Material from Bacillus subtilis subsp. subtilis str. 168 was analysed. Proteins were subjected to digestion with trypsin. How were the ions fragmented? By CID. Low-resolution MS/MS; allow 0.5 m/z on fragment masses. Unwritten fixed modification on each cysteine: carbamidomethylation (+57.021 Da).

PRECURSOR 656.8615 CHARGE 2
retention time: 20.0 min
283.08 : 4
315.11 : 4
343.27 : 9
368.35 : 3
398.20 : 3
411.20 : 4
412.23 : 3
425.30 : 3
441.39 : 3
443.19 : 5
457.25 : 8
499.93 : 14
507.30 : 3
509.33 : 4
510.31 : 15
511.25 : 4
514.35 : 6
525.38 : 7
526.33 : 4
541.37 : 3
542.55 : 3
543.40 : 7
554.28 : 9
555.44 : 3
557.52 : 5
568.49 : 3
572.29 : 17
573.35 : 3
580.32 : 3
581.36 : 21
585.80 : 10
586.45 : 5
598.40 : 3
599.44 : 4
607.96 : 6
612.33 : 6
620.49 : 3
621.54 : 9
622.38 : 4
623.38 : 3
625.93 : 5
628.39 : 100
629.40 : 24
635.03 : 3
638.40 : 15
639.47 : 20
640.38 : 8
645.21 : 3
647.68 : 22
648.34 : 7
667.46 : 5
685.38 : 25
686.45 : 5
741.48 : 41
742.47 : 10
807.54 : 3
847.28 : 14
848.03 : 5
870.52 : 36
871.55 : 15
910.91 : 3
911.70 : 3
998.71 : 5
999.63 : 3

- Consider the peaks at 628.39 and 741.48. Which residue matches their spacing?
  The peaks are 113.09 apart, matching leucine or isoleucine (L/I) with residue mass 113.08.

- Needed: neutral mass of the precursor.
  The value is 1311.708 Da, the product of (m/z − 1.00728) and 2.

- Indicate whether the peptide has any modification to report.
  No modifications to list.

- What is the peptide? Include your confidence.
  AAGDKEIPVTGVR
ID confidence: 99%

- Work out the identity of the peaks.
  y6 (628.39), y7 (741.48), y8 (870.52), y9 (998.71), y9(2+) (499.93), y11(2+) (585.80), y12(2+) (621.54), b4 (315.11), b5 (443.19), b6 (572.29), b7 (685.38), b7(2+) (343.27), y5-NH3 (514.35), b5-H2O (425.30), b6-H2O (554.28), p-H2O(2+) (647.68), b6-H2O isotope (555.44), b6 isotope (573.35), y6 isotope (629.40), b7 isotope (686.45), y7 isotope (742.47), y8 isotope (871.55), y9 isotope (999.63)

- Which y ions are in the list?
  y6, y7, y8, y9, y11 and y12.

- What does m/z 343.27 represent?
  The peak at m/z 343.27 is the ion b7(2+), which here means the first 7 residues (AAGDKEI), charge 2+.

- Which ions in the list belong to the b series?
  b4, b5, b6 and b7.